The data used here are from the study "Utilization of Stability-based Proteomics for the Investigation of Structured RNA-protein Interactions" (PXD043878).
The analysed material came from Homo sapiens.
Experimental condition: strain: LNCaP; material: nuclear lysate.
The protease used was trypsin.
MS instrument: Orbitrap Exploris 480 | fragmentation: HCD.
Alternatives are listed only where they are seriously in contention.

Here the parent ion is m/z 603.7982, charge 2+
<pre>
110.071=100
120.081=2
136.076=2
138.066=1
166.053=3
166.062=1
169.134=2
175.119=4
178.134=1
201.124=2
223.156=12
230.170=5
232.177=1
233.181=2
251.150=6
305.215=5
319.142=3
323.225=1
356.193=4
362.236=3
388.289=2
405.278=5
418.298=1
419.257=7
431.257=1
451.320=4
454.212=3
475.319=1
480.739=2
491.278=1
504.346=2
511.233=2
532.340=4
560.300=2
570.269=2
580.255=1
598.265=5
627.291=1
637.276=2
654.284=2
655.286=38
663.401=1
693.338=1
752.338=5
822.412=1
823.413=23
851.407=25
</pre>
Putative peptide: (+304.21)-C(+45.99)GSGPVHIS - confident
Calculated monoisotopic mass: 1205.5858 Da
Precursor error: -3.2 ppm
Share of listed intensity explained: 78%
Backbone bonds with an ion: 6 of 8
Protein's organism: Homo sapiens
Neutral mass: 1205.582 Da
Termini: one end was not made by the enzyme
Stretches of unproven order: H7-S9
Fragment assignments: 356.193 y(3), 454.212 b(1), 511.233 b(2), 598.265 b(3), 655.286 b(4), 752.338 b(5), 851.407 b(6), 201.124 y(2)-H2O, 580.255 b(3)-H2O, 637.276 b(4)-H2O, 570.269 a(3), 627.291 a(4), 823.413 a(6), 223.156 internal HI-CO, 251.150 internal HI, 110.071 imm. H, 305.215 whole tag